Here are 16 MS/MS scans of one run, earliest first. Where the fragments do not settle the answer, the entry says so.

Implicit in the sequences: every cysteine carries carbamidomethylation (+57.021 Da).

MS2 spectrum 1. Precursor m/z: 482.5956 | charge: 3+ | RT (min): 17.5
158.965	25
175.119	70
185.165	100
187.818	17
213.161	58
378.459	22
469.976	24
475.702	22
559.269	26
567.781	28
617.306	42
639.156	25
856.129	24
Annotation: 175.119 y1; 567.781 y11 2+; 617.306 y12 2+; 213.161 b2; 559.269 y11-NH3 2+; 185.165 a2
Match: VLVSAGGAGHRHER - 0.60
Observed mass: 1444.765 Da

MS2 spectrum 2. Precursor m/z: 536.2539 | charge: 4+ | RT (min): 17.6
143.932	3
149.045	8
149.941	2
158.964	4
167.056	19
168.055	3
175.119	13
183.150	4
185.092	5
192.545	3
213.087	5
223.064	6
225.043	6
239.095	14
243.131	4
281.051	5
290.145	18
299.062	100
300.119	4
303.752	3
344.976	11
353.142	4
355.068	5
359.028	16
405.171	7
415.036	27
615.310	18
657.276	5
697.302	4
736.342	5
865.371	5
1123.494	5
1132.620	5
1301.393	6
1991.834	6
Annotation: 175.119 y1; 290.145 y2; 405.171 y3; 615.310 y5; 1123.494 y9; 736.342 y12 2+
Match: KPDTTQPNHEQNHPLDDR - 0.90
Mods: none
Molecular formula: C88H136N30O33
Intensity explained: 18%
Bonds covered: 6 of 17
Observed mass: 2140.986 Da
Stretches of unproven order: K1-Q6, P7-H9, E10-H13, P14-L15

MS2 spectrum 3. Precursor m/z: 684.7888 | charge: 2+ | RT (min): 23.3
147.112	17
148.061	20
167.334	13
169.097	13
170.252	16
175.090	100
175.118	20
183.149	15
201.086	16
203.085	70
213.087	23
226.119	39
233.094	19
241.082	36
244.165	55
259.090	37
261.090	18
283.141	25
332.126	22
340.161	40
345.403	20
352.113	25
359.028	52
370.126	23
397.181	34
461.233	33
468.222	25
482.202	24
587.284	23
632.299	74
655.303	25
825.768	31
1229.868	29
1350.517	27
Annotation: 148.061 y1; 461.233 y4; 632.299 y7; 203.085 b2; 332.126 b3; 201.086 y2-H2O; 175.090 a2
Match: AMEEEFGGGNKAE - 0.80
Observed mass: 1367.563 Da

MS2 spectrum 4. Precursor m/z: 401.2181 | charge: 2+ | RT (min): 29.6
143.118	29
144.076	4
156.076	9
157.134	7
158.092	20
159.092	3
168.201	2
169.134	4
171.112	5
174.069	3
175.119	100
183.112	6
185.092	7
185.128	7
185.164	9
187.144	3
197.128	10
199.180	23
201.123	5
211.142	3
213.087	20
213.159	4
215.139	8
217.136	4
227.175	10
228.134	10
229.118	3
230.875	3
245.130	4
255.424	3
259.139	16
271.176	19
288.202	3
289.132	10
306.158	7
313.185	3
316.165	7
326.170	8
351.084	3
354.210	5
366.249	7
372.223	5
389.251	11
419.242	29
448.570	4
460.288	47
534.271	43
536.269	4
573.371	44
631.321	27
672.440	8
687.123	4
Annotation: 175.119 y1; 306.158 y2; 419.242 y3; 534.271 y4; 631.321 y5; 316.165 y5 2+; 171.112 b2; 158.092 y1-NH3; 289.132 y2-NH3; 143.118 a2; 169.134 internal VP-CO; 185.092 internal PD-CO; 197.128 internal VP; 201.123 internal DI-CO; 213.087 internal PD; 217.136 internal IM-CO; 229.118 internal DI; 245.130 internal IM; 326.170 internal PDI
Match: AVPDIMR - 0.85
Mods: none
Molecular formula: C34H60N10O10S
Intensity explained: 53%
Bonds covered: 5 of 6
Observed mass: 800.422 Da
Stretches of unproven order: A1-V2

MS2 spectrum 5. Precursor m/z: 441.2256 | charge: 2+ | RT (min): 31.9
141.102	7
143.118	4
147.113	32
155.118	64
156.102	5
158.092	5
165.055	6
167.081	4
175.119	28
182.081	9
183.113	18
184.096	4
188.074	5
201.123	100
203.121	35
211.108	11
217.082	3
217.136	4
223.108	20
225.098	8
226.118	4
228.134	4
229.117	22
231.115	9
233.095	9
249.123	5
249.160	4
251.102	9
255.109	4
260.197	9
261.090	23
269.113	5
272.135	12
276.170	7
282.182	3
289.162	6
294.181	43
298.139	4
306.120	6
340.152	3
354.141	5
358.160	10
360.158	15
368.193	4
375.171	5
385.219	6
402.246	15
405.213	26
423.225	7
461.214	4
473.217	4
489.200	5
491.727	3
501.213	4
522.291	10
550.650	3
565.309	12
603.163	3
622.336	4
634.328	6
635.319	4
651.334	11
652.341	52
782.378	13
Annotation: 147.113 y1; 423.225 y3; 522.291 y4; 651.334 y5; 782.378 y6; 231.115 b2; 360.158 b3; 405.213 y3-H2O; 203.121 a2
Match: VMEVFEK - 0.40; VMEVEFK - 0.25
These differ by one swap of neighbours.
Observed mass: 880.437 Da

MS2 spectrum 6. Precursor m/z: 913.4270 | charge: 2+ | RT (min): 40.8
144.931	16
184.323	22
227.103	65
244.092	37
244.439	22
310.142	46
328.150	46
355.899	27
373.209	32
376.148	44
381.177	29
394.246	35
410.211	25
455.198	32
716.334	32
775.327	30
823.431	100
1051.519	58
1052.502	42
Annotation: none
Match: not identified
Observed mass: 1824.839 Da

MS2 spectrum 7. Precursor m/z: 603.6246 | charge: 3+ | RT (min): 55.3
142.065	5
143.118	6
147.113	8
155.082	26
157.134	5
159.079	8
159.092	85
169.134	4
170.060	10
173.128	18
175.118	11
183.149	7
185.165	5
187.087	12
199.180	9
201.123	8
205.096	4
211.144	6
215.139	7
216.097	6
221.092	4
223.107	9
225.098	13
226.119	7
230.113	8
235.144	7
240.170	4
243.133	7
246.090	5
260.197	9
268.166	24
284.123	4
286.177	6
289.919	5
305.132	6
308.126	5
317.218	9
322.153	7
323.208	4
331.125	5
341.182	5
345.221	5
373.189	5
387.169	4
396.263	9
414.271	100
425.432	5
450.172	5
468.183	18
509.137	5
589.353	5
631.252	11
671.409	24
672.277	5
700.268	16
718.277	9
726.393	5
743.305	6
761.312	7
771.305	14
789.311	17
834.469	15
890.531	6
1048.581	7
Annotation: none
Match: no reliable match
Observed mass: 1807.852 Da

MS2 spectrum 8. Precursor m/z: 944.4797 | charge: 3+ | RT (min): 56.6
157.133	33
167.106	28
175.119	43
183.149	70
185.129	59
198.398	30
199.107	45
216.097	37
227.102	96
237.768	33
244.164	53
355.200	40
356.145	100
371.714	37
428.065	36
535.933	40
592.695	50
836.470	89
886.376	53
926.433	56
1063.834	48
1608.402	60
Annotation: none
Match: no reliable match
Observed mass: 2830.417 Da

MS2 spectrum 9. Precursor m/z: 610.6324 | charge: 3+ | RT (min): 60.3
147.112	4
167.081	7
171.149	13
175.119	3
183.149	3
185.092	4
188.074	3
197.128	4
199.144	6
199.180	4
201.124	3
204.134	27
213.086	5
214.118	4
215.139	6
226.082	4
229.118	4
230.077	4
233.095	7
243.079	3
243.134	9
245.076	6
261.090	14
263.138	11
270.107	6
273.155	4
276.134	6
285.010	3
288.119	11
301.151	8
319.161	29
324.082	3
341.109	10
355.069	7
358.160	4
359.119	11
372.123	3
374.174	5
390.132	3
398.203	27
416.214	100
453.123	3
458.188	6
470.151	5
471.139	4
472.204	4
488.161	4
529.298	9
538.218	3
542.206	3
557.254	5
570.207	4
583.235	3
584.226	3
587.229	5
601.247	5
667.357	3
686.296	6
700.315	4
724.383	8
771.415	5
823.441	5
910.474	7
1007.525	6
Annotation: none
Match: no peptide assigned
Observed mass: 1828.875 Da

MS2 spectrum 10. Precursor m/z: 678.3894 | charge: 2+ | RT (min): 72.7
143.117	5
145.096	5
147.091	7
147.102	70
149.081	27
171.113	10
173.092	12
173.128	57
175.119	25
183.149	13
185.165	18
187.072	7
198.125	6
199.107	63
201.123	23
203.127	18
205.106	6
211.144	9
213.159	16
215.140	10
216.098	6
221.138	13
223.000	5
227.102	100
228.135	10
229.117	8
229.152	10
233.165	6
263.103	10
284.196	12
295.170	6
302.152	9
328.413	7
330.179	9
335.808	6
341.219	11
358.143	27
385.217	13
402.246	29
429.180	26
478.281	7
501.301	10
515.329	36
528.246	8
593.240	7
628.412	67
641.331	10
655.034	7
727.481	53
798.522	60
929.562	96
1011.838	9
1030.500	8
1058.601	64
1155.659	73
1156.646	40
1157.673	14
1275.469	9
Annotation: none
Match: not identified
Observed mass: 1354.764 Da

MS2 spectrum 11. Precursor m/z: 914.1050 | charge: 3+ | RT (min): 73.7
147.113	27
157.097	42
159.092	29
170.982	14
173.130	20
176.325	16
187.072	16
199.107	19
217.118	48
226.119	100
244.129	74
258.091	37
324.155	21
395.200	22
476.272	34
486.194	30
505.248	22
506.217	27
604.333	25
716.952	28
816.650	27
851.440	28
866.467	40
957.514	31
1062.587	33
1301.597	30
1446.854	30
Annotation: 147.113 y1; 476.272 y4; 604.333 y5; 866.467 y7; 1062.587 y9; 157.097 b2; 244.129 b3; 226.119 b3-H2O; 258.091 internal PC
Match: GVSLPCLDMNYHFGSPVYVQTLDK - 0.90
Mods: only the fixed ones
Molecular formula: C123H186N30O37S2
Intensity explained: 47%
Bonds covered: 7 of 23
Observed mass: 2739.293 Da
Stretches of unproven order: G1-V2, L4-S15, P16-V17, Y18-V19, T21-D23

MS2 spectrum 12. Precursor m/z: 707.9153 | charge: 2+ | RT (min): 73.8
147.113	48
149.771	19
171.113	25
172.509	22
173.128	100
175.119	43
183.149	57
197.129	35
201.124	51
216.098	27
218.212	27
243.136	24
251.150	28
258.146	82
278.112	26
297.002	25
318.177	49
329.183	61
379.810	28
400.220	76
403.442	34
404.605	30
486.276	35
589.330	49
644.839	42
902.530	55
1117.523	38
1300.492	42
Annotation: 147.113 y1; 318.177 y3; 589.330 y6; 902.530 y9; 258.146 b3; 329.183 b4; 400.220 b5
Match: SGLAAILSISALGNK - 0.95
Mods: none
Molecular formula: C62H111N17O20
Intensity explained: 36%
Bonds covered: 7 of 14
Observed mass: 1413.816 Da
Stretches of unproven order: S1-L3, L7-I9, S10-L12, G13-N14

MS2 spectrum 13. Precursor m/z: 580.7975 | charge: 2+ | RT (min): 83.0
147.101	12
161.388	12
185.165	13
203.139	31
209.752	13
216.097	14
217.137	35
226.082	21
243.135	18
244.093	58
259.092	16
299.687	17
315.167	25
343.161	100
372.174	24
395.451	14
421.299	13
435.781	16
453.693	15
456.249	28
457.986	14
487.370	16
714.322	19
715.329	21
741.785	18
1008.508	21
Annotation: none
Match: unassigned
Observed mass: 1159.580 Da

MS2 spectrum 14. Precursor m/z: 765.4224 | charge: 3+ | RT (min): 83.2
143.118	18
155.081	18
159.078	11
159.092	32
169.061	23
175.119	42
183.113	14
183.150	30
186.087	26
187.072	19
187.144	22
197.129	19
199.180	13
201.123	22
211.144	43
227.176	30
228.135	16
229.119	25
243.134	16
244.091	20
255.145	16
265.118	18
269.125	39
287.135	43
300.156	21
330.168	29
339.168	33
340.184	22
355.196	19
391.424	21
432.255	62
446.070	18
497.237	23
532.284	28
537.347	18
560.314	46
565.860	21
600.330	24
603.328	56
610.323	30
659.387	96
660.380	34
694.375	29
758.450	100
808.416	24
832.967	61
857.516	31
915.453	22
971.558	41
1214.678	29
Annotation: none
Match: no confident match
Observed mass: 2293.245 Da

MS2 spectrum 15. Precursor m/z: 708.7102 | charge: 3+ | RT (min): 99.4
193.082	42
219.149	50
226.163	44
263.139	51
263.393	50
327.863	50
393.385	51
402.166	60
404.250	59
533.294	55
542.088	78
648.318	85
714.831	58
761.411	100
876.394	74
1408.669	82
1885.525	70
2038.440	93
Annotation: 404.250 y4; 533.294 y5; 648.318 y6; 761.411 y7; 219.149 a2
Match: FVNLLLNDATYVLDEGLSK - 0.60
Observed mass: 2123.109 Da

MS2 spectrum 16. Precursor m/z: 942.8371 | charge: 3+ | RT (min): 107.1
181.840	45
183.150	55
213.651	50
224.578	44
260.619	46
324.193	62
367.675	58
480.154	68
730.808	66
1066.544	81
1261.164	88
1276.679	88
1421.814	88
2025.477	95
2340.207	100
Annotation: 1066.544 y10; 1276.679 y12; 1421.814 b14
Match: IVLDILGVSEAVDPEPLSFESLGEGLK - 0.60
Observed mass: 2825.489 Da

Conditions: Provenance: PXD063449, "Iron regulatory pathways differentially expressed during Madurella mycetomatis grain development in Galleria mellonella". Source species: Madurella mycetomatis. Recorded for this sample: strain: MM55; material: mycelia; treatment: iron limitation; time: 7 days; medium: iron-deplete yeast nitrogen base with glucose and glutamine, pH 6.5; extract: SDS lysate, FASP tryptic digest. Proteins were cut into peptides with trypsin. The spectra come from Q Exactive, and fragmentation was by HCD.